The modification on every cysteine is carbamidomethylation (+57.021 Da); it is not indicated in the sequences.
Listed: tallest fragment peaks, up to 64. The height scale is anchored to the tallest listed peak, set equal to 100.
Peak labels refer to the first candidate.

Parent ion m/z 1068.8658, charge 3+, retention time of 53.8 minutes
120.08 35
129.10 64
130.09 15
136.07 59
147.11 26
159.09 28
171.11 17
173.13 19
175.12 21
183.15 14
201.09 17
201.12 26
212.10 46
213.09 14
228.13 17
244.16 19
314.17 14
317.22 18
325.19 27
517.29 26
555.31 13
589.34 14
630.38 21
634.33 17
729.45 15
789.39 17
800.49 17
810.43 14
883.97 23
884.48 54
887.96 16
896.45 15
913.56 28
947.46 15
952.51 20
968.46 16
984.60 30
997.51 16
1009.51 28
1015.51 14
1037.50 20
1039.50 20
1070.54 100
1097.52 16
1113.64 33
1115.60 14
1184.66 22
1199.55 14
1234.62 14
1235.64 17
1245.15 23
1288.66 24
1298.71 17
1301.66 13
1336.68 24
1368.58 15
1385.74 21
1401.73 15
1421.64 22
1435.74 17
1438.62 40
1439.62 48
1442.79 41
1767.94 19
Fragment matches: y1 (147.11), y3 (317.22), y5 (517.29), y6 (630.38), y7 (729.45), y8 (800.49), y9 (913.56), y10 (984.60), y11 (1113.64), y12 (1184.66), y13 (1298.71), y14 (1385.74), y15 (1442.79), y18(2+) (883.97), b8 (789.39), b15 (1438.62), y1-H2O (129.10), y1-NH3 (130.09), internal AVG (228.13), internal EAL (314.17), internal PNL (325.19), imm Y (136.07), b15 iso1 (1439.62)
Proposed peptide: SKGMNTAVGDEGGYAPNLGSNAEALAVIAEAVK - 55%; else AKGM(+15.99)NTAVGDEGGYAPNLGSNAEALAVIAEAVK - 30%

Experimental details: Sample conditions: organism: human gut metagenome; material: feces (ex vivo cultured gut microbiota). The protease here was trypsin. Instrument: Orbitrap Exploris 480; fragmentation: HCD.